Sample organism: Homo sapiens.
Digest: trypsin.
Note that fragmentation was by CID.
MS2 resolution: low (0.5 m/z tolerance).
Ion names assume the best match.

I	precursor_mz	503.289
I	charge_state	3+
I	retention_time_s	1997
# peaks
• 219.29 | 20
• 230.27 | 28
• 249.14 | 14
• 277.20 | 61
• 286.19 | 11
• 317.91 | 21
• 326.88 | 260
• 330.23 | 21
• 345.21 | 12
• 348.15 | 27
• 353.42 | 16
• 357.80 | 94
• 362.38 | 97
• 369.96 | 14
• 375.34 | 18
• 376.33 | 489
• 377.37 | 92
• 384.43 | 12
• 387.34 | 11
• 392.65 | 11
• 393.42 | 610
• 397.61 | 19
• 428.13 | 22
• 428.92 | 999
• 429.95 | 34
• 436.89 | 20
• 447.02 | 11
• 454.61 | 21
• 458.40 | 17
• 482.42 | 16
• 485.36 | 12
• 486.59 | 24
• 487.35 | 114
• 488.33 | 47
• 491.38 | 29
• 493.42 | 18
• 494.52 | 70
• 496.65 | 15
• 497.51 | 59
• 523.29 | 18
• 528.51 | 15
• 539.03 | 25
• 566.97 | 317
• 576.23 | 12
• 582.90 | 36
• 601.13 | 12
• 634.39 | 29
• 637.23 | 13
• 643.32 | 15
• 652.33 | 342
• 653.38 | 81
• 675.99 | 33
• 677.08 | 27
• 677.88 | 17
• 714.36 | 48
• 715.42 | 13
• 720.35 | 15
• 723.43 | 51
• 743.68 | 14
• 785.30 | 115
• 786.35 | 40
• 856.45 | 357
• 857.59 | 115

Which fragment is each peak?
y3++ at 326.88; b5++ at 357.80; y4++ at 362.38; y1 at 376.33; y1 13C at 377.37; b6++ at 393.42; b7++ at 428.92; y2-H2O at 487.35; b9++ at 566.97; y9++ at 582.90; y3-H2O at 634.39; y3 at 652.33; y3 13C at 653.38; b5 at 714.36; b5 13C at 715.42; y4 at 723.43; b6 at 785.30; b6 13C at 786.35; b7 at 856.45; b7 13C at 857.59

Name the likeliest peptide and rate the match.
(+229.16)-NLADAAAFEK(+229.16) (almost certain)